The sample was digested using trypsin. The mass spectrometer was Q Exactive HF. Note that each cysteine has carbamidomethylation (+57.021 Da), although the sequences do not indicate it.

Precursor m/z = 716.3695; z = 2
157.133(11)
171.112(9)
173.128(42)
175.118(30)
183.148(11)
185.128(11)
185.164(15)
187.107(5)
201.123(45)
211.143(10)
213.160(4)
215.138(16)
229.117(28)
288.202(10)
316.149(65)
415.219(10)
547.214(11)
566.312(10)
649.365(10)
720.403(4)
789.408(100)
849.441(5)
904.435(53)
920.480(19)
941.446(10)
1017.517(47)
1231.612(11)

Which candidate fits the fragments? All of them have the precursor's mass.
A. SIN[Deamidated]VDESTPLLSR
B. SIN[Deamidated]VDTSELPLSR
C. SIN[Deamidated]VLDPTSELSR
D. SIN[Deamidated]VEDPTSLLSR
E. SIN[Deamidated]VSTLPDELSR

C, peptide SIN[Deamidated]VLDPTSELSR.

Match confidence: 99%
Fragment matches: 175.118 [y1+], 789.408 [y7+], 904.435 [y8+], 1017.517 [y9+], 1231.612 [y11+], 201.123 [b2+], 316.149 [b3+], 415.219 [b4+], 173.128 [a2+], 185.164 [internal-VL-CO], 213.160 [internal-VL], 229.117 [internal-IN[Deamidated]]